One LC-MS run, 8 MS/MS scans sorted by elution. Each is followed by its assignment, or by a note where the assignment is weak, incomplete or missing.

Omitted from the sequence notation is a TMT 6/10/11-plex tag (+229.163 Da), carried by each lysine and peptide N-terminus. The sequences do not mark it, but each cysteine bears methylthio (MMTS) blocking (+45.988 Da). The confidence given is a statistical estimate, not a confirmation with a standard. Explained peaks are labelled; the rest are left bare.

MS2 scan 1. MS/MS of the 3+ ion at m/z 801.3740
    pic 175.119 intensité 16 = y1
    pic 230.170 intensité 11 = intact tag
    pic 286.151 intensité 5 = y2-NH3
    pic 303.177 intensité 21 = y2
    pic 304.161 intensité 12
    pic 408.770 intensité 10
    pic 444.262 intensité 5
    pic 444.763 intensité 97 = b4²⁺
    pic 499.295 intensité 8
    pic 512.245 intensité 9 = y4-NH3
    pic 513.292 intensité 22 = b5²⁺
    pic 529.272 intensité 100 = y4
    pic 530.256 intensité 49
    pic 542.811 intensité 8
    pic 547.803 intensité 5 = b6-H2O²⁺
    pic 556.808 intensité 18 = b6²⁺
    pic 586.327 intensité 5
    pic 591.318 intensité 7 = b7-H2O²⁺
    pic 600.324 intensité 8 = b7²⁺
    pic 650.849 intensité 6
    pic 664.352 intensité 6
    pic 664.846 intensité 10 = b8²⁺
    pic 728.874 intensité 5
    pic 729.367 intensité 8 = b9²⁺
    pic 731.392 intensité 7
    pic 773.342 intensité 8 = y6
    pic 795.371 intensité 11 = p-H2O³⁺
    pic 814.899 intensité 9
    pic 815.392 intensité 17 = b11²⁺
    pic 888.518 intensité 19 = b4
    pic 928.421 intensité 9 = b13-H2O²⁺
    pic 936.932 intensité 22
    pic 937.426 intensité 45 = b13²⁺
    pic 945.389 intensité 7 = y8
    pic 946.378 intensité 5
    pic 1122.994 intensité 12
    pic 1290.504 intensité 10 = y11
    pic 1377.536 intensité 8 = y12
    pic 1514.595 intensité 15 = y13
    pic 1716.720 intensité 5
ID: KEGDHSSQ[Deamidated]EGDEDPEQR
Confidence: 95%
Other contenders: none in contention

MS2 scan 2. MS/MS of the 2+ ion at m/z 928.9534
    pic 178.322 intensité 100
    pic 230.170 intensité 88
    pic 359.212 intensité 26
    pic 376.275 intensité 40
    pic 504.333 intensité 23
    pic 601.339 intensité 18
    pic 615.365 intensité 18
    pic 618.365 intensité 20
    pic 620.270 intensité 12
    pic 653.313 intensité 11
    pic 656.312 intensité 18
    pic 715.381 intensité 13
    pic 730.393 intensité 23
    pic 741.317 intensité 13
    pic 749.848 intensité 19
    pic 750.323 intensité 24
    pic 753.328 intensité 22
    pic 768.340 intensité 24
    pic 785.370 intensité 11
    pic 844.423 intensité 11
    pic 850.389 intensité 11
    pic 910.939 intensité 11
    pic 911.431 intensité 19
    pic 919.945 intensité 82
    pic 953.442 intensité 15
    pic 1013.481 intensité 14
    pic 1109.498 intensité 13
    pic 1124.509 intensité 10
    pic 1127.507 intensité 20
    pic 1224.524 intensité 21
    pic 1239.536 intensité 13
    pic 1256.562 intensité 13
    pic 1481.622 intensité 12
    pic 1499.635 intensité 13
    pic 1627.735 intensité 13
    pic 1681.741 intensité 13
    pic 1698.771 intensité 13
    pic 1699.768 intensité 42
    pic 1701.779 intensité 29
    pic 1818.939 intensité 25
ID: not identified

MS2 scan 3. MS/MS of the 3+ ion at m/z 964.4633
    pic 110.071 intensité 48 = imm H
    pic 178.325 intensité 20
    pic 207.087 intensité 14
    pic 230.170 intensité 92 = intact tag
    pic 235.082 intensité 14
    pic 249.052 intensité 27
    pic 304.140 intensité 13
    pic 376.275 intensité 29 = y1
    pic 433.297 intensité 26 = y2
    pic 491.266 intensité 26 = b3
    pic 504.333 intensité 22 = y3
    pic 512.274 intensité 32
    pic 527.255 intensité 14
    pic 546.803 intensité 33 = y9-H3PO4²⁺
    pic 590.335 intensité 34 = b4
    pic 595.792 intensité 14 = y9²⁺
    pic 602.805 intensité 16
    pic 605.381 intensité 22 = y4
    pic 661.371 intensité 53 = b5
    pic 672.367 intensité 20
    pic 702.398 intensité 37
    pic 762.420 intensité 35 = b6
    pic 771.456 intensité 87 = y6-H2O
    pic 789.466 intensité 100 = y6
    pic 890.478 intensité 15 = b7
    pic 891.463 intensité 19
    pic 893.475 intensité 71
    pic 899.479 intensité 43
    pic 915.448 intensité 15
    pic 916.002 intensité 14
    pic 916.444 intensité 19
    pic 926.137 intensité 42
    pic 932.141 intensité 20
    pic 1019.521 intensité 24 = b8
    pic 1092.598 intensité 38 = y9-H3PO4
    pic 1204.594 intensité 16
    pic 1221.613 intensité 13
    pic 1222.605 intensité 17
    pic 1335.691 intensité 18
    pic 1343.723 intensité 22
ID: SSSVATQQ[Deamidated]T[Phospho]TLSSIPS[Phospho]HPSTAGK
Confidence: 45%
Other contenders: SSSVATQ[Deamidated]QT[Phospho]TLSSIPS[Phospho]HPSTAGK - 30%

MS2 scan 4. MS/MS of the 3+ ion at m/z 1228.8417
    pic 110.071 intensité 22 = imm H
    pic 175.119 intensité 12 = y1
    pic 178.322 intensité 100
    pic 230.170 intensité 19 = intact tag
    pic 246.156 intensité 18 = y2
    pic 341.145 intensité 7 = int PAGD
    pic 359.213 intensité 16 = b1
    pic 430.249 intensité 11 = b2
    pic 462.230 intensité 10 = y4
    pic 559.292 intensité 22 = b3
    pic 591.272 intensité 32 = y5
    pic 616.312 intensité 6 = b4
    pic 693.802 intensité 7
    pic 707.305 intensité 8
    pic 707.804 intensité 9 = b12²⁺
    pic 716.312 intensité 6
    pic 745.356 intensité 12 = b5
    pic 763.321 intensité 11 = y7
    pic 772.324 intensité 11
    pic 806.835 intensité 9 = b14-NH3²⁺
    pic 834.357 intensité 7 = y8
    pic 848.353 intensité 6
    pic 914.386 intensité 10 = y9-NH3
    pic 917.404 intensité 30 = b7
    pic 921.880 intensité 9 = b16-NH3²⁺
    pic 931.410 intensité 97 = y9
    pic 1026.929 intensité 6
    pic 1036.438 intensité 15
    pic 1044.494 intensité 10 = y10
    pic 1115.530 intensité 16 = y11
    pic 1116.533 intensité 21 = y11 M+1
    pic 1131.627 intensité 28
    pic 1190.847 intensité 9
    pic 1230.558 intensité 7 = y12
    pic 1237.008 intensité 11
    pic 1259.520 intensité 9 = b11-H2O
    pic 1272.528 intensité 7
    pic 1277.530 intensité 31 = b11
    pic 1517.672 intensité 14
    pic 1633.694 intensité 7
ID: EAEGEGN[Deamidated]TGSDHQSTELDGT[Phospho]QDAIPAGDESEAR isolated at M+1
Confidence: 90%
Other contenders: none in contention

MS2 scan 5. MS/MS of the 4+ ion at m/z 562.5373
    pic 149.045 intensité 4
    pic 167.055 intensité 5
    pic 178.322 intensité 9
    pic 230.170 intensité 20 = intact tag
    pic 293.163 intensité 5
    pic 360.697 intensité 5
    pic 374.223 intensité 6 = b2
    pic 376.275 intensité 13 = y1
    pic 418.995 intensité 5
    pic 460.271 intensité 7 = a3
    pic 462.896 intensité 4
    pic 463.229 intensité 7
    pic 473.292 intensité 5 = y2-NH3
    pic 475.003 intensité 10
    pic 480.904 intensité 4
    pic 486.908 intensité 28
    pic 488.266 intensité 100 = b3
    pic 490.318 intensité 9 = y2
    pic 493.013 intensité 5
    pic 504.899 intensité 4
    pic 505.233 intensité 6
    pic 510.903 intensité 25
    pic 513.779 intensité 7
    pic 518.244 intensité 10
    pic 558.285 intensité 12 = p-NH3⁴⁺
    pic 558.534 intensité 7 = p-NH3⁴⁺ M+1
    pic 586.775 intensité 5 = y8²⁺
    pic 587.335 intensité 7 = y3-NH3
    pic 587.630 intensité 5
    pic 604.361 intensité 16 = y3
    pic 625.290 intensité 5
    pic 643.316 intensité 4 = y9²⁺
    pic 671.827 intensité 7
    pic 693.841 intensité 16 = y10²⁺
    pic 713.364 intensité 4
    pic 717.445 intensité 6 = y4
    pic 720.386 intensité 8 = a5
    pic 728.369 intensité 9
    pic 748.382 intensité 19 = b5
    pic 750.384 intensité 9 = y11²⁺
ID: SGNPYITLSSQDINNK plus a calcium ion in place of two protons (+37.947 Da), site not determined
Confidence: 90%
Other contenders: none in contention

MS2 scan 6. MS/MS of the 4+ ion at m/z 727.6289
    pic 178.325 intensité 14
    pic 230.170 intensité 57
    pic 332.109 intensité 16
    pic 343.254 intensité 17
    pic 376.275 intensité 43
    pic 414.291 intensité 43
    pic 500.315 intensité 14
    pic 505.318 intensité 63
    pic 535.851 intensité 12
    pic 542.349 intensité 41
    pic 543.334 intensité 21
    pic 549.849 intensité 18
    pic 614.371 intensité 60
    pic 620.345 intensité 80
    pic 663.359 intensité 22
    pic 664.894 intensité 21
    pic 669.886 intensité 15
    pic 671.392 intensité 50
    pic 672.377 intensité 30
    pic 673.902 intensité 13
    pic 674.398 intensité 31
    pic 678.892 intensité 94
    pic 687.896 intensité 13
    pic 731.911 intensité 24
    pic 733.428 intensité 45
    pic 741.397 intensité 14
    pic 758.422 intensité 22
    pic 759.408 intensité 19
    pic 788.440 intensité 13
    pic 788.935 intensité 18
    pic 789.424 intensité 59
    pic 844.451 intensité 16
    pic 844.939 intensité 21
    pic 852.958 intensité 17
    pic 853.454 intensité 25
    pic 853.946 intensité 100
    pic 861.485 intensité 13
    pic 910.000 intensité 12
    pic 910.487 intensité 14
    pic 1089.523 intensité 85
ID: unassigned

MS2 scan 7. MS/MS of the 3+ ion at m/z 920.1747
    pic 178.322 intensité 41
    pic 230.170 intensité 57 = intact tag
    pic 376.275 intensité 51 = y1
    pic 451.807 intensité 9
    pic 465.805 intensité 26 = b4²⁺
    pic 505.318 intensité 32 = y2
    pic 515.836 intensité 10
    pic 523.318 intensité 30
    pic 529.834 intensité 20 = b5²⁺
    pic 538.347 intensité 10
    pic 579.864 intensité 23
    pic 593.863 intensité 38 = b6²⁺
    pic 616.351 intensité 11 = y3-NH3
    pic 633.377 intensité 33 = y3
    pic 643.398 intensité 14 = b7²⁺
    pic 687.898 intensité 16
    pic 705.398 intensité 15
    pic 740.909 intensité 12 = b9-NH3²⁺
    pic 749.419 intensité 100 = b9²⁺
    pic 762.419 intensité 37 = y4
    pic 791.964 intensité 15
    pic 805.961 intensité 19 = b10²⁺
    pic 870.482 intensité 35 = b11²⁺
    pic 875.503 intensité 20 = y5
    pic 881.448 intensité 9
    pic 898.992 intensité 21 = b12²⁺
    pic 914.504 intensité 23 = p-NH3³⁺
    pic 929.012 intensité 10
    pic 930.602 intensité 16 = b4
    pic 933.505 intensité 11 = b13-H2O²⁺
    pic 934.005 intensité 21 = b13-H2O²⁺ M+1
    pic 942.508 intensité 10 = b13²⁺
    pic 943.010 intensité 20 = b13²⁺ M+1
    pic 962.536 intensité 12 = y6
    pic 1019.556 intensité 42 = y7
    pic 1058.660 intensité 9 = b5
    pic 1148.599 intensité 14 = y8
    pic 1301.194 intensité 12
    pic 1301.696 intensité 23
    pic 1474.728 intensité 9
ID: TKLEQQVDD[Dehydrated]LEGSLEQEK
Confidence: 45%
Other contenders: TKLEQQVD[Dehydrated]DLEGSLEQEK - 45%

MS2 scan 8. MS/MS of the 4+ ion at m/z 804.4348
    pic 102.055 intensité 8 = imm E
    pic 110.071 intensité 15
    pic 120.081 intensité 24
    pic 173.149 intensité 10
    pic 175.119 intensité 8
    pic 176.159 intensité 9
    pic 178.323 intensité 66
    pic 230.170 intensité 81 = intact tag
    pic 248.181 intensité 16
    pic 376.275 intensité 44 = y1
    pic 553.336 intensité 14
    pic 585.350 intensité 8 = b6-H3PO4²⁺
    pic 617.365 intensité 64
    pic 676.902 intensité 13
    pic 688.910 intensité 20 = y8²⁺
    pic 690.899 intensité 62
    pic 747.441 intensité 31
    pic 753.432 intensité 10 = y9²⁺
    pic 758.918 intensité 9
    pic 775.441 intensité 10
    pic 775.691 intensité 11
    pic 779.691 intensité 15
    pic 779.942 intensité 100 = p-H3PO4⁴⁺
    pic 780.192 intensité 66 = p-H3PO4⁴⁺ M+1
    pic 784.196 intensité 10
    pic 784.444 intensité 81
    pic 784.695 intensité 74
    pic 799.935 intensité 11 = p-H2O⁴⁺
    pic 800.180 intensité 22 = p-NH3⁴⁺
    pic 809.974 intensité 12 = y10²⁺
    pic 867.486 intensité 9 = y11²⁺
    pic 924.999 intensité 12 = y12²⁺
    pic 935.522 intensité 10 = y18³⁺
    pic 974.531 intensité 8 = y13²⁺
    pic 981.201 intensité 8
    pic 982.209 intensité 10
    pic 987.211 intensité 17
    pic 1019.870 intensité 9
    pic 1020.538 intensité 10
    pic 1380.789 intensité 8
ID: T[Phospho]KLEQQ[Deamidated]VDDLEGSLEQEKK
Confidence: 45%
Other contenders: T[Phospho]KLEQ[Deamidated]QVDDLEGSLEQEKK - 35%; T[Phospho]KLEQQVDDLEGSLEQEKK isolated at M+1 - 5%

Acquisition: Sample organism: Mus musculus. The study asks how the natural compound Corylin delays aging in mice, using proteome, phosphoproteome and lysine acetylome profiling of quadriceps, kidney and liver from male and female mice. Young, aged, and aged Corylin-treated mice are compared, with samples multiplexed by TMT 10-plex labeling alongside a pooled reference channel. These runs are the phosphoproteome part. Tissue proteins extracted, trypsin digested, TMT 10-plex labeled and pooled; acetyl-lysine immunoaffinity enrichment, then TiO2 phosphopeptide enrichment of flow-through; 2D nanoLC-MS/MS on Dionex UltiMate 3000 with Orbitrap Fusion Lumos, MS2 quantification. Sample conditions: strain: C57BL/6J; material: quadriceps muscle; extract: TiO2 phosphopeptide enrichment (acetyl-lysine flow-through); sex: female; mixed groups: young, aged, aged + Corylin, pooled reference. Protease for the digest: trypsin. The peptides were measured on Orbitrap Fusion Lumos.